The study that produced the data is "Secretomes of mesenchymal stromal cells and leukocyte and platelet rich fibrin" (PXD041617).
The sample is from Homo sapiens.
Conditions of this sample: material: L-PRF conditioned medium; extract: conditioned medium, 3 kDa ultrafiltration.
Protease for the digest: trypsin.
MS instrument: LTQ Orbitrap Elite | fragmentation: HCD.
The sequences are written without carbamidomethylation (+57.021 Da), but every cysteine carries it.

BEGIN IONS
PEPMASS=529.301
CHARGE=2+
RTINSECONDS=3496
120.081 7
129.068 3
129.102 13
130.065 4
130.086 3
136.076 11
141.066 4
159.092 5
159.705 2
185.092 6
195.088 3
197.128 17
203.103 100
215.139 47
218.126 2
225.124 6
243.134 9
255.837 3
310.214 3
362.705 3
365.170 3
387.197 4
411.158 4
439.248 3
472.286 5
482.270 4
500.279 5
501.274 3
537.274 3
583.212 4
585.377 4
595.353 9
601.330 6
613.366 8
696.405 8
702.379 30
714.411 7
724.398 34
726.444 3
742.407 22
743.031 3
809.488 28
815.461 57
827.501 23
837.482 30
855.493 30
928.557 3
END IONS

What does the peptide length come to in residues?
Peptide length = 9 residues.

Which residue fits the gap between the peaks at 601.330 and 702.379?
The peaks are 101.049 apart, matching threonine (T) with residue mass 101.048.

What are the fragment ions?
185.092: y2-H2O
203.103: y2
215.139: a2
225.124: b2-H2O
243.134: b2
362.705: b6-H2O^2
387.197: internal TRE
500.279: internal LTRE
595.353: b5-H2O
601.330: y5
613.366: b5
702.379: y6
714.411: a6
724.398: b6-H2O
742.407: b6
815.461: y7
827.501: a7
837.482: b7-H2O
855.493: b7

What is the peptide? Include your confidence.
{"ELLTRELPS": "very high, 99%"}

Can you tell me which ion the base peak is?
At m/z 203.103: y2, corresponding to the last 2 residues (PS), charge 1+.

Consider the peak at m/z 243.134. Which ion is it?
At m/z 243.134: b2, corresponding to the first 2 residues (EL), charge 1+.

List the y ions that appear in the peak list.
y2, y5, y6 and y7.

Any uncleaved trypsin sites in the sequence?
1; cleavage was missed after R5.